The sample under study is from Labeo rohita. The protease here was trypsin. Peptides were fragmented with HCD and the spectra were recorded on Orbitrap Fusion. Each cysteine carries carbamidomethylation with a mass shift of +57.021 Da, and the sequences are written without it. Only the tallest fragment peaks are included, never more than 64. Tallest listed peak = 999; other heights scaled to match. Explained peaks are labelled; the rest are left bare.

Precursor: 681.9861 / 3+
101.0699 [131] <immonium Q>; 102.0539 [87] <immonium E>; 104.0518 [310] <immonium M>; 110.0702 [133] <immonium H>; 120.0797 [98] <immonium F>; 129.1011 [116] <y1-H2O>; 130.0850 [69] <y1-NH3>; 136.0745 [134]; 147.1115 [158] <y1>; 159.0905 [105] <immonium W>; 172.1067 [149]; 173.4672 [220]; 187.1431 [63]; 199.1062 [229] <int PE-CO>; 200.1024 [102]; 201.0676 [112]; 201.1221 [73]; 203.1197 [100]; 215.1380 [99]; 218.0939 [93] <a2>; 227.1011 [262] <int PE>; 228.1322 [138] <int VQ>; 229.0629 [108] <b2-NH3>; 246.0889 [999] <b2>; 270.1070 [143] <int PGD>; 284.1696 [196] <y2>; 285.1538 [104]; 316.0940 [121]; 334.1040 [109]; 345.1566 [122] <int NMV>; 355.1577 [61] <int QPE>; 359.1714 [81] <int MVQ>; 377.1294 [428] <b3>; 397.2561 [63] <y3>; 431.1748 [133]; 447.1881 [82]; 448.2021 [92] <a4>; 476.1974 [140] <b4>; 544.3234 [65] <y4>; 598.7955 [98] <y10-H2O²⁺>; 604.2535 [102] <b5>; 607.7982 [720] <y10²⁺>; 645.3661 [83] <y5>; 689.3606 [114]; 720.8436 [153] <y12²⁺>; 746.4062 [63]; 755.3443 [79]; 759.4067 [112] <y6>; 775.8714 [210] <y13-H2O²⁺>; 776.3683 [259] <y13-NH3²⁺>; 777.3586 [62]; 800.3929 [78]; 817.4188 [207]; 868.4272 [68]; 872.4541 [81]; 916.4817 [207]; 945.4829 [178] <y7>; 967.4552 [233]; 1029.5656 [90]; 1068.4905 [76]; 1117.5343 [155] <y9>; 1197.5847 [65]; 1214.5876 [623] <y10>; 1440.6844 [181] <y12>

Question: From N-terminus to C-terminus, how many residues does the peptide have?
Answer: Length: 17 residues.

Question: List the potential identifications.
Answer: MNMVQPEPGDWNTFLHK
Certainty: 0.99

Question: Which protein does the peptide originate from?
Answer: Cytosolic sulfotransferase 3 (H4Q32_006785, A0ABQ8MED1), residues 993 to 1009; number of other genes with the same peptide: 1.